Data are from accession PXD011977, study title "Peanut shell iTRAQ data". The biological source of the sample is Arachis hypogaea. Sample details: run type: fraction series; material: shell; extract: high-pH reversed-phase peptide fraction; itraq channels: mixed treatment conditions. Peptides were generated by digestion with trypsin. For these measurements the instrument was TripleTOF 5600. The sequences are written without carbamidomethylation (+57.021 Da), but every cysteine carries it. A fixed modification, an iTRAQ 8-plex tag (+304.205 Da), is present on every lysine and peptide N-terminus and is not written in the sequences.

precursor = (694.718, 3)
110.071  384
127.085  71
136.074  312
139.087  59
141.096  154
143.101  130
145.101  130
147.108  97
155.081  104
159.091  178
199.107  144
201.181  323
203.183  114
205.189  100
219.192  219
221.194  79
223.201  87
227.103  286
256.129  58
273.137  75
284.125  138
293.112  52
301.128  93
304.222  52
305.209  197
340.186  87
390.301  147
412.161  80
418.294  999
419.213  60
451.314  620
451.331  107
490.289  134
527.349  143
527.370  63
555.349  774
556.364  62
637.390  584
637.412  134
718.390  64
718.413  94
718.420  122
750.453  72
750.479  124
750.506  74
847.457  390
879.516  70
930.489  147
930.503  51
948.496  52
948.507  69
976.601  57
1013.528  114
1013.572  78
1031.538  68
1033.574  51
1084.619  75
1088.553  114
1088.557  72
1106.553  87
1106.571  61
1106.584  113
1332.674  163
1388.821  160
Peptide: IHYETTGPEIWK, 0.99
Mods: only the fixed ones
Theoretical neutral mass: 2081.1407 Da
Precursor neutral mass: 2081.132 Da
Matched peaks:
110.071  384 "imm. H"
127.085  71 "internal GP-CO"
136.074  312 "imm. Y"
139.087  59 "?"
141.096  154 "?"
143.101  130 "?"
145.101  130 "?"
147.108  97 "?"
155.081  104 "internal GP"
159.091  178 "imm. W"
199.107  144 "internal PE-CO"
201.181  323 "?"
203.183  114 "?"
205.189  100 "?"
219.192  219 "?"
221.194  79 "?"
223.201  87 "?"
227.103  286 "internal PE"
256.129  58 "internal TGP"
273.137  75 "?"
284.125  138 "internal GPE"
293.112  52 "internal YE"
301.128  93 "internal HY"
304.222  52 "?"
305.209  197 "whole tag"
340.186  87 "internal PEI"
390.301  147 "a1"
412.161  80 "?"
418.294  999 "b1"
419.213  60 "?"
451.314  620 "y1"
451.331  107 "?"
490.289  134 "?"
527.349  143 "?"
527.370  63 "a2"
555.349  774 "b2"
556.364  62 "?"
637.390  584 "y2"
637.412  134 "?"
718.390  64 "?"
718.413  94 "?"
718.420  122 "b3"
750.453  72 "?"
750.479  124 "y3"
750.506  74 "?"
847.457  390 "b4"
879.516  70 "y4"
930.489  147 "?"
930.503  51 "b5-H2O"
948.496  52 "?"
948.507  69 "b5"
976.601  57 "?"
1013.528  114 "?"
1013.572  78 "?"
1031.538  68 "b6-H2O"
1033.574  51 "y6"
1084.619  75 "?"
1088.553  114 "?"
1088.557  72 "b7-H2O"
1106.553  87 "?"
1106.571  61 "?"
1106.584  113 "b7"
1332.674  163 "b9"
1388.821  160 "?"